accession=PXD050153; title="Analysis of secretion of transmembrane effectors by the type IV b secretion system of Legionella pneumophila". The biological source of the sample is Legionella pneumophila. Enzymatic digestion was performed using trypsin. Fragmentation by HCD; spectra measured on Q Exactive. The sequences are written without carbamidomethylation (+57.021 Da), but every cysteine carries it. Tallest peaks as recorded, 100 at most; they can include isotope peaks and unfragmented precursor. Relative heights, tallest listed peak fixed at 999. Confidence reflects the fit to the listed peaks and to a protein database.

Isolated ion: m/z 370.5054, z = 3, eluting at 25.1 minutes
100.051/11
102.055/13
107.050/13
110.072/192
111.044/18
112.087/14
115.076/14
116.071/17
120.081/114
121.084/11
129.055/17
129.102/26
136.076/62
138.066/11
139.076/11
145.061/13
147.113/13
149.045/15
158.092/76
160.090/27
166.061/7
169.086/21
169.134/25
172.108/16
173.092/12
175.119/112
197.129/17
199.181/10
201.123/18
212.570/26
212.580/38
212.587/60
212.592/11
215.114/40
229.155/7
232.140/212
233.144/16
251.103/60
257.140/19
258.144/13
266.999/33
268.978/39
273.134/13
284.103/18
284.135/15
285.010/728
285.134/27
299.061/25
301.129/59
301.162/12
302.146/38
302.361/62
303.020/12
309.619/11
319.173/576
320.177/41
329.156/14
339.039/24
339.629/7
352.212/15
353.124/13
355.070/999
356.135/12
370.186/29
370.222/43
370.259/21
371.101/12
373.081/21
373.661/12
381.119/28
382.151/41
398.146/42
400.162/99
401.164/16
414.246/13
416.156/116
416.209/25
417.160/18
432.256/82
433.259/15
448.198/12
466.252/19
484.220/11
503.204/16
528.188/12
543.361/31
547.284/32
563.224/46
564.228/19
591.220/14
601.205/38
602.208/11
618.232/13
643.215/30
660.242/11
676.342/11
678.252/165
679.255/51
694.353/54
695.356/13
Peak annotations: y1 +R = 175.12; y2 +G = 232.14; y3 +S = 319.17; y3++ = 160.09; y4 +L = 432.26; y5 +D = 547.28; y6 +F = 694.35; y7++ +H = 416.21; b3 +DYH = 416.16; b4 +F = 563.22; b5 +D = 678.25; b5++ = 339.63; y1-NH3 = 158.09; y2-NH3 = 215.11; y3-H2O = 301.16; y3-NH3 = 302.15; y4-H2O = 414.25; y6-H2O = 676.34; b3-H2O = 398.15; b5-H2O = 660.24; a2 = 251.10; int(SG) = 145.06; int(LS) = 201.12; int(HF-CO) = 257.14; int(LSG) = 258.14; int(YH-CO) = 273.13; int(HF) = 285.13; int(YH) = 301.13; int(HFD) = 400.16; int(YHF) = 448.20; imm(H) = 110.07; imm(R-NH3) = 112.09; imm(F) = 120.08; imm(Y) = 136.08; imm(F) 13C = 121.08; y2 13C = 233.14; y3 13C = 320.18; int(HFD) 13C = 401.16; b3 13C = 417.16; y4 13C = 433.26; b4 13C = 564.23; b5 13C = 679.26; y6 13C = 695.36
Peptide candidates: {"DYHFDLSGR": 0.99}
Mods: none | Elemental formula: C49H68N14O16 | Calculated mass: 1108.4938 Da | Mass error: +0.5 ppm | Explained intensity: 48% | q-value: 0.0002 | Neutral mass: 1108.494 Da | Termini: one end was not made by the enzyme | Order taken from the database: D1-Y2